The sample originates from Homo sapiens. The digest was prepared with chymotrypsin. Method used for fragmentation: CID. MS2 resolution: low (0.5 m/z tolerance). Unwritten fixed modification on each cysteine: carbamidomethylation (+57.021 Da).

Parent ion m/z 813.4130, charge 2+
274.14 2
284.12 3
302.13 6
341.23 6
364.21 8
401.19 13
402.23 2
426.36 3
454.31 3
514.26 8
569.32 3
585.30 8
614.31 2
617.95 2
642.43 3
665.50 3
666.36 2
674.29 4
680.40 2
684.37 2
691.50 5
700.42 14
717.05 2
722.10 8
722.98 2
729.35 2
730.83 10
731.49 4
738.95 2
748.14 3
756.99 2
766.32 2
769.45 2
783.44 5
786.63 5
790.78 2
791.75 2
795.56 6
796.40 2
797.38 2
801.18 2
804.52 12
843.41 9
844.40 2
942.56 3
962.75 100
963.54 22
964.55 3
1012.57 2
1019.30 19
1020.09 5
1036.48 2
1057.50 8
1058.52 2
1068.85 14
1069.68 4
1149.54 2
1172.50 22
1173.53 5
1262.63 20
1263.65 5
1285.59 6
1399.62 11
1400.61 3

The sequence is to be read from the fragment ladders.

From precursor m/z 813.4130 and charge 2+, the neutral mass comes to 1624.811 Da.

Stepping through the y ions from the C-terminus, beginning from water plus a proton (19.018):
y? 364.21: +345.19 = residues not identified by this step
y? 614.31: +250.10 = a gap (could be H + L/I, or S + Y, in either order)
y? 729.35: +115.04 = D
y? 843.41: +114.06 = N
y? 942.56: +99.15 = V
y? 1057.50: +114.94 = D
y? 1172.50: +115.00 = D
y? 1285.59: +113.09 = L/I
y? 1399.62: +114.03 = N
Delta (MH+ - last y): 226.20 = a gap (could be E + P, or L/I + L/I, in either order)

b ions in order from the N-terminus, measured from a proton (1.007):
b? 341.23: +340.22 = residues not identified by this step
b? 454.31: +113.08 = L/I
b? 569.32: +115.01 = D
b? 684.37: +115.05 = D
b? 783.44: +99.07 = V
b? 1012.57: +229.13 = a gap (could be D + N, or K/Q + T, in either order)
b? 1149.54: +136.97 = H
b? 1262.63: +113.09 = L/I
What remains between the final b ion and the whole peptide (MH+, less water)? 345.18 = residues not identified by this step

The steps fix (226.20 Da)NLDDVNDHL(345.19 Da), where a mass stands for residues that they leave open. L stands for leucine or isoleucine, which have the same mass.

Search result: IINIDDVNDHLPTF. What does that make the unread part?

The gap of 226.20 is II, calculated 226.168.
The gap of 345.19 is PTF, calculated 345.169.
Calculated mass 1624.810 Da; observed 1624.811 Da.

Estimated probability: 0.99
Matched peaks: y3 (364.21), y5 (614.31), y6 (729.35), y7 (843.41), y8 (942.56), y9 (1057.50), y10 (1172.50), y11 (1285.59), y12 (1399.62), y12++ (700.42), y13++ (756.99), b3 (341.23), b4 (454.31), b5 (569.32), b6 (684.37), b7 (783.44), b9 (1012.57), b10 (1149.54), b11 (1262.63), b13++ (730.83), b7-NH3 (766.32), a4 (426.36), precursor-H2O++ (804.52), y7 isotope (844.40), y9 isotope (1058.52), y10 isotope (1173.53), b11 isotope (1263.65), y12 isotope (1400.61)